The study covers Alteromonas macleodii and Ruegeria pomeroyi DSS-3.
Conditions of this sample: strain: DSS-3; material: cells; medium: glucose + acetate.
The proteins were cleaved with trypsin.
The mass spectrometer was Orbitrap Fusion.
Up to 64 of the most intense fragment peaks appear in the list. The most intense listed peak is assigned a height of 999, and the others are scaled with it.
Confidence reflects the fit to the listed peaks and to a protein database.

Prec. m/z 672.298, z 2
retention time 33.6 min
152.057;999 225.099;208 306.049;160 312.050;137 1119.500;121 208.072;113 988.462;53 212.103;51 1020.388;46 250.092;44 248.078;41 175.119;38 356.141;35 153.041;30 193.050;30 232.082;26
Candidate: SHMANQHTFDR
Certainty: 0.90
Modified residues: none | Elemental formula: C55H82N20O18S | Bond coverage: 3 of 10 | Protein: Formate dehydrogenase, alpha subunit, putative (SPO1796, Q5LSH2) | Measured neutral mass: 1342.581 Da | Stretches of unproven order: S1-H2, A4-D10
Peak annotations:
152.057;999 [?] 225.099;208 [b2] 306.049;160 [?] 312.050;137 [?] 1119.500;121 [y9] 208.072;113 [?] 988.462;53 [y8] 212.103;51 [?] 1020.388;46 [?] 250.092;44 [?] 248.078;41 [?] 175.119;38 [y1] 356.141;35 [b3] 153.041;30 [?] 193.050;30 [?] 232.082;26 [?]